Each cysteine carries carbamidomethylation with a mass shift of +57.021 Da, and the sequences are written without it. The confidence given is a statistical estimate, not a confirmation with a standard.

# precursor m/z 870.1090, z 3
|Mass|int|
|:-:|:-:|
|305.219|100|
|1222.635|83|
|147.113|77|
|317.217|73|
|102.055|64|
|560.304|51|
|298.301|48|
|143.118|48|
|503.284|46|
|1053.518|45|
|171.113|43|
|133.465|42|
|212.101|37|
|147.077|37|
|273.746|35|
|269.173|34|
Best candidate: QGATVIGTATSEAGAAGITDYLGADGLK
Conf.: low, 60%
Close rivals: nothing close
Neutral mass: 2607.305 Da
Assignments: 147.113 y1, 317.217 y3, 503.284 y5, 560.304 y6, 1222.635 y12, 102.055 imm(E)

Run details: Biological source: Cupriavidus necator H16. The protease used was trypsin. Instrument used: Q Exactive HF. Note that fragments of known charge are reported as if singly charged.